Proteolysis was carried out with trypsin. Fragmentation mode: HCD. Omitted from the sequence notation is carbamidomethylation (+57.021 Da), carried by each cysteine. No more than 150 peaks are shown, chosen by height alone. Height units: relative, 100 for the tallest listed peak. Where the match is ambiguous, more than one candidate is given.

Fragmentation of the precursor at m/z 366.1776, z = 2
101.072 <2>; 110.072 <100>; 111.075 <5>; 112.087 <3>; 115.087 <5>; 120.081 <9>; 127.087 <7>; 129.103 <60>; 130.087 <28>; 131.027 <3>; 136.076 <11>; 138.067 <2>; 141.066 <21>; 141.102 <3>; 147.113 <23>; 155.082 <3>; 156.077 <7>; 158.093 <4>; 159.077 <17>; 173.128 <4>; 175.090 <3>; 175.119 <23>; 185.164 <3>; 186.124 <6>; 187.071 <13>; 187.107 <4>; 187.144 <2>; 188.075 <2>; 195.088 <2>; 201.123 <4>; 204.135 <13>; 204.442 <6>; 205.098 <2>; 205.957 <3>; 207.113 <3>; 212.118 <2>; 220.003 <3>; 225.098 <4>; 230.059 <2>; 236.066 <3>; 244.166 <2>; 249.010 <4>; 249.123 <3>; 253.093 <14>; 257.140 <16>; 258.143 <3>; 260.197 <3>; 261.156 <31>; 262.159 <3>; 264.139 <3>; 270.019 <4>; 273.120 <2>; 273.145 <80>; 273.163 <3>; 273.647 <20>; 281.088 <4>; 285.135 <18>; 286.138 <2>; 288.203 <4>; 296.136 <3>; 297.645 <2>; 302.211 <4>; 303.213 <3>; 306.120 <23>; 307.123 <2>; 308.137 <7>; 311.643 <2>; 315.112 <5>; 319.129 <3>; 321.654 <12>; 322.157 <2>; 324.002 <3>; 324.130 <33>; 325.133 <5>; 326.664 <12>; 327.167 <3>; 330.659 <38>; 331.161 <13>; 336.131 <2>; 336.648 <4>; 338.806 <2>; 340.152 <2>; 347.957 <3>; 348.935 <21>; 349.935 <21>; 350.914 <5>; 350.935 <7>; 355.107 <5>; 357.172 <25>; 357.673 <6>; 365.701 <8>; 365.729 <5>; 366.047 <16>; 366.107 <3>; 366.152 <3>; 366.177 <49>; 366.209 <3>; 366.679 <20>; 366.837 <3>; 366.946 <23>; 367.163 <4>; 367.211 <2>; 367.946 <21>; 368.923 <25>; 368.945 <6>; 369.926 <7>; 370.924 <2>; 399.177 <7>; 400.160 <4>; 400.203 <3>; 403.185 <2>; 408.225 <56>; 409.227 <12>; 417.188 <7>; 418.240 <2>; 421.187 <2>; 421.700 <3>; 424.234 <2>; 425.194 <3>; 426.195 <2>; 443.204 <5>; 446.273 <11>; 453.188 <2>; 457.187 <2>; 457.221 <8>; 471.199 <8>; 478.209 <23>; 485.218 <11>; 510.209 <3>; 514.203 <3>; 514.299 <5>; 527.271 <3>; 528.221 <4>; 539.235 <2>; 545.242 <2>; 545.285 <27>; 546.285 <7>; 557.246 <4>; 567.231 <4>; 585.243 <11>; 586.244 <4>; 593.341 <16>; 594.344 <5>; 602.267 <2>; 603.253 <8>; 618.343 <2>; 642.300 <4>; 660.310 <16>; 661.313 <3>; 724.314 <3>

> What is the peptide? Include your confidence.
ADHFGGK 99%

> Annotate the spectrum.
110.072 [Imm-H], 273.145 [y5++], 129.103 [y1-H2O], 408.225 [y4], 366.177 [parent++], 330.659 [y6++], 324.130 [b3], 261.156 [y3], 130.087 [y1-NH3], 545.285 [y5], 357.172 [parent-H2O++], 147.113 [y1], 306.120 [b3-H2O], 366.679 [parent++ isotope], 273.647 [y5++ isotope], 285.135 [int(HF)], 159.077 [a2], 660.310 [y6], 257.140 [int(HF-CO)], 253.093 [int(DH)], 331.161 [y6++ isotope], 187.071 [b2], 204.135 [y2], 409.227 [y4 isotope], 321.654 [y6-H2O++], 585.243 [b6], 120.081 [Imm-F], 471.199 [b4], 399.177 [int(HFGG)], 546.285 [y5 isotope], 357.673 [parent-H2O++ isotope], 186.124 [y2-H2O], 443.204 [a4], 325.133 [b3 isotope], 111.075 [Imm-H isotope], 586.244 [b6 isotope], 567.231 [b6-H2O], 528.221 [b5], 400.160 [int(DHF)], 642.300 [y6-H2O], 187.107 [y2-NH3], 557.246 [a6], 225.098 [int(DH-CO)], 296.136 [a3], 661.313 [y6 isotope], 510.209 [b5-H2O], 258.143 [int(HF-CO) isotope], 262.159 [y3 isotope], 322.157 [y6-H2O++ isotope], 307.123 [b3-H2O isotope], 188.075 [b2 isotope], 286.138 [int(HF) isotope], 453.188 [b4-H2O], 457.187 [int(DHFG)], 205.098 [int(FG)]

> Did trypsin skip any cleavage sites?
No.

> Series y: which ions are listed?
y1, y2, y3, y4, y5 and y6.

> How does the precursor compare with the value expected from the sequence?
Since the calculated m/z is 366.1772, the error works out to +1.1 ppm.

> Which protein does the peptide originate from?
Putative RNA-binding protein Luc7-like 1 (LUC7L, Q9NQ29), residues 207 to 213; it is shared, with other genes numbering 1.